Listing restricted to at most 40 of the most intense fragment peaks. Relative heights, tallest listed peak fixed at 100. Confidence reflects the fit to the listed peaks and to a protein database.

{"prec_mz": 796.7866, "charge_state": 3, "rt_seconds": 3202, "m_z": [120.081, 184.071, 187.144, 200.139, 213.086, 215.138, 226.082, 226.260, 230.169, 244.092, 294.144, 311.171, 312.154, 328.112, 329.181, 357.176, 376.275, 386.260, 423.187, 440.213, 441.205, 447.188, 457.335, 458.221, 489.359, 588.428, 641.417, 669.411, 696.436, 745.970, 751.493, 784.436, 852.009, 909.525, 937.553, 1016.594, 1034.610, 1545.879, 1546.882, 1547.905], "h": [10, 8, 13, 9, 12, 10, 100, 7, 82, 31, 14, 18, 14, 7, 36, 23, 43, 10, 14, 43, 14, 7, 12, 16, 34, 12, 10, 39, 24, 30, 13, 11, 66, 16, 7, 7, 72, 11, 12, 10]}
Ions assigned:
187.144: int IT-CO
213.086: int DP
215.138: int IT
226.082: b2-H2O
230.169: cleaved tag
244.092: b2
312.154: int PDV
328.112: int DPD
329.181: a3
357.176: b3
376.275: y1
440.213: b4-H2O
447.188: int PGEY
457.335: int VK[TMT6plex]
458.221: b4
489.359: y2
588.428: y3
669.411: int PDVK[TMT6plex]
696.436: y8 2+
745.970: y9 2+
751.493: y4
852.009: y11 2+
909.525: y12 2+
937.553: y6
1016.594: y14 2+
1034.610: y7
Top hit: [Acetyl]-SNITIDPDVK[TMT6plex]PGEYVIK[TMT6plex]
Est. probability: 99%
PTMs: acetylation on the N-terminus, a TMT 6/10/11-plex tag on K10 and a TMT 6/10/11-plex tag on K17; Formula: C103[13C]8H180N22[15N]2O33; Theoretical neutral mass: 2387.3354 Da; Precursor error: +1.1 ppm; Species: Homo sapiens; Measured neutral mass: 2387.338 Da; Order not shown by the fragments: S1-N2, P7-D8, G12-E13

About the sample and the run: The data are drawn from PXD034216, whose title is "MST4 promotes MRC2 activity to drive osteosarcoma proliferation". The biological material was derived from Homo sapiens. Conditions of this sample: strain: SaOS-2; material: osteosarcoma cells; tmt mix: MST4 overexpression and empty vector control, three replicates each. The sample was digested using trypsin. The instrument in this experiment was Orbitrap Fusion; ions were fragmented by HCD.